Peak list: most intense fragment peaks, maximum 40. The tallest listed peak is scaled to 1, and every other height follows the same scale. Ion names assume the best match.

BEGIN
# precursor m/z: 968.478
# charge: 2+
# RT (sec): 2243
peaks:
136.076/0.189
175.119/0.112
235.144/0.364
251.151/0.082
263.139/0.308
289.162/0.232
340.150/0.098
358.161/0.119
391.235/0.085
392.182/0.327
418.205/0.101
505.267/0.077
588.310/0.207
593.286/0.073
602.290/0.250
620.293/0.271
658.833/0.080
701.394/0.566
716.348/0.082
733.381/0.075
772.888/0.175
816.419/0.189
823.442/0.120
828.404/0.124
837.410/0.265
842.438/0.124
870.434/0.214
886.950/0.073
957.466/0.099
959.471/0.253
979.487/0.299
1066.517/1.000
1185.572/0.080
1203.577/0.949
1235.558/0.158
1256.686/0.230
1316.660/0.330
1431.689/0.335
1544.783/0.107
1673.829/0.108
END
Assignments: 175.119 y1, 289.162 y2, 418.205 y3, 588.310 y5, 701.394 y6, 816.419 y7, 979.487 y8, 1066.517 y9, 1203.577 y10, 602.290 y10²⁺, 1316.660 y11, 658.833 y11²⁺, 1431.689 y12, 716.348 y12²⁺, 1544.783 y13, 772.888 y13²⁺, 837.410 y14²⁺, 886.950 y15²⁺, 263.139 b2, 392.182 b3, 505.267 b4, 620.293 b5, 733.381 b6, 870.434 b7, 957.466 b8, 1235.558 b10, 1185.572 y10-H2O, 593.286 y10-H2O²⁺, 828.404 y14-H2O²⁺, 235.144 a2, 842.438 a7, 959.471 precursor-H2O²⁺, 251.151 internal LH, 340.150 internal ELD-H2O, 358.161 internal ELD, 136.076 Y immonium
Best match: YVELDLHSYDLGIENR (confident)
Modified residues: none
Calculated monoisotopic mass: 1934.9374 Da
Intensity explained: 94%
Precursor neutral mass: 1934.941 Da
Residues whose order the peaks leave open: G12-I13

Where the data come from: The sample was sourced from Homo sapiens. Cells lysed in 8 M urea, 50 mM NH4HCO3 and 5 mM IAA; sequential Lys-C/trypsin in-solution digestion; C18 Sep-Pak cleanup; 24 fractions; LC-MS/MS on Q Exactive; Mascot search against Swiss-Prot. Recorded for this sample: run type: fraction series; strain: Hep3B; material: cells; health: hepatocellular carcinoma; method: Q Exactive, data-dependent LC-MS/MS; fraction: fraction 6. The spectra were recorded with HCD fragmentation.